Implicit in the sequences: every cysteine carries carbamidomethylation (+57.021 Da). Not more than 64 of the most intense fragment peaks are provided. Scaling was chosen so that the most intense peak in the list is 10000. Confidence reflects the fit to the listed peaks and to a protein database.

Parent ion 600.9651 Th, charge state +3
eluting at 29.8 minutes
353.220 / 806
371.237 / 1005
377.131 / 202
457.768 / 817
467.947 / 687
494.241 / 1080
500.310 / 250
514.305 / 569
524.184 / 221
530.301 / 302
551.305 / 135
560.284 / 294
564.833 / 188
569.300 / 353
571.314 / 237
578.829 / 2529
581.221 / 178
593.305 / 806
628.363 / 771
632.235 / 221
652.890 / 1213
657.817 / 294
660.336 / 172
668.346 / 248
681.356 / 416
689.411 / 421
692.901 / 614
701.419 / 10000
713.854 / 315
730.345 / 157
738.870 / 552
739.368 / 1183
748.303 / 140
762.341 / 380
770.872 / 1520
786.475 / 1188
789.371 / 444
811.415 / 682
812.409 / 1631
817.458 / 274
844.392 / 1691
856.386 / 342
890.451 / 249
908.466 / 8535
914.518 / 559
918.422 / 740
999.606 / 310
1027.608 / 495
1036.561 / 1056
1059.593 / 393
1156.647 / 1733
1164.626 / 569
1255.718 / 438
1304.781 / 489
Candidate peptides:
1) IFDNM(ox)QKPAFVFDGR | firm
Modified residues: oxidation on M5 | Mass error: +3.9 ppm | Share of listed intensity explained: 37% | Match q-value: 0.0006 | Order not fixed by the main ion series: D3-M5, A9-F10, F12-R15
Peak labels:
353.220 / 806 [unknown]
371.237 / 1005 [unknown]
377.131 / 202 [unknown]
457.768 / 817 [unknown]
467.947 / 687 [unknown]
494.241 / 1080 [y4]
500.310 / 250 [unknown]
514.305 / 569 [unknown]
524.184 / 221 [int FDNM(ox)]
530.301 / 302 [unknown]
551.305 / 135 [unknown]
560.284 / 294 [unknown]
564.833 / 188 [unknown]
569.300 / 353 [unknown]
571.314 / 237 [unknown]
578.829 / 2529 [unknown]
581.221 / 178 [unknown]
593.305 / 806 [y5]
628.363 / 771 [unknown]
632.235 / 221 [unknown]
652.890 / 1213 [unknown]
657.817 / 294 [unknown]
660.336 / 172 [unknown]
668.346 / 248 [unknown]
681.356 / 416 [unknown]
689.411 / 421 [unknown]
692.901 / 614 [unknown]
701.419 / 10000 [unknown]
713.854 / 315 [unknown]
730.345 / 157 [unknown]
738.870 / 552 [y13-CH4SO(2+)]
739.368 / 1183 [unknown]
748.303 / 140 [b6-NH3]
762.341 / 380 [y13-NH3(2+)]
770.872 / 1520 [y13(2+)]
786.475 / 1188 [unknown]
789.371 / 444 [unknown]
811.415 / 682 [y7]
812.409 / 1631 [y14-CH4SO(2+)]
817.458 / 274 [unknown]
844.392 / 1691 [y14(2+)]
856.386 / 342 [unknown]
890.451 / 249 [y8-H2O]
908.466 / 8535 [y8]
914.518 / 559 [unknown]
918.422 / 740 [unknown]
999.606 / 310 [unknown]
1027.608 / 495 [unknown]
1036.561 / 1056 [y9]
1059.593 / 393 [unknown]
1156.647 / 1733 [unknown]
1164.626 / 569 [y10]
1255.718 / 438 [unknown]
1304.781 / 489 [unknown]

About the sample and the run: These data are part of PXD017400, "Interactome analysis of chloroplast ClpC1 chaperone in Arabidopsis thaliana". Sampled organism(s): Arabidopsis thaliana. Recorded for this sample: material: rosette leaf, StrepTactin affinity eluate. Protease for the digest: trypsin. The mass spectrometer used for acquisition was Q Exactive.